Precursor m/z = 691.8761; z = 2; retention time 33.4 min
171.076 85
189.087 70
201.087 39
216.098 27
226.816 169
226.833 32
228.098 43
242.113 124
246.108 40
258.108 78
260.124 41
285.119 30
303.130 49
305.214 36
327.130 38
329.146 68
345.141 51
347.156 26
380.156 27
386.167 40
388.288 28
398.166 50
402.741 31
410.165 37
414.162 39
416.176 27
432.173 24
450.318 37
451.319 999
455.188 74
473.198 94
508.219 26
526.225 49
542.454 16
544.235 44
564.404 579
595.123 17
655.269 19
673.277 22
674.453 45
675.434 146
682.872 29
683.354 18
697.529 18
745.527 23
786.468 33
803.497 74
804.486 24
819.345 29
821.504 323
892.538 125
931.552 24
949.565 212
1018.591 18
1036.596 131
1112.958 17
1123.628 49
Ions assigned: 451.319 (y1 +K[TMTpro]), 564.404 (y2 +I), 821.504 (y4 +EQ), 892.538 (y5 +A), 949.565 (y6 +G), 1036.596 (y7 +S), 1123.628 (y8 +S), 189.087 (b2 +TS), 260.124 (b3 +A), 347.156 (b4 +S), 819.345 (b9), 674.453 (y3-H2O), 675.434 (y3-NH3), 803.497 (y4-H2O), 804.486 (y4-NH3), 931.552 (y6-H2O), 1018.591 (y7-H2O), 171.076 (b2-H2O), 242.113 (b3-H2O), 329.146 (b4-H2O), 416.176 (b5-H2O), 473.198 (b6-H2O), 544.235 (b7-H2O), 673.277 (b8-H2O), 682.872 (precursor-H2O++), 201.087 (AE internal), 216.098 (SGA internal), 228.098 (SAS-H2O internal), 246.108 (SAS internal), 258.108 (EQ internal), 303.130 (ASSG internal), 345.141 (SGAE internal), 386.167 (GAEQ internal), 305.214 (intact tag)
Peptide call: TSASSGAEQIK[TMTpro] (0.99)
PTMs: a TMTpro tag on K11
Formula: C51[13C]7H100N14[15N]2O22
Calculated mass: 1381.7374 Da
Bond coverage: 8 of 10
Organism: Bdellovibrio bacteriovorus
Observed mass: 1381.738 Da
Residues whose order the peaks leave open: T1-S2, E8-Q9

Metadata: The protease used was trypsin. Analysis was carried out on Orbitrap Fusion Lumos.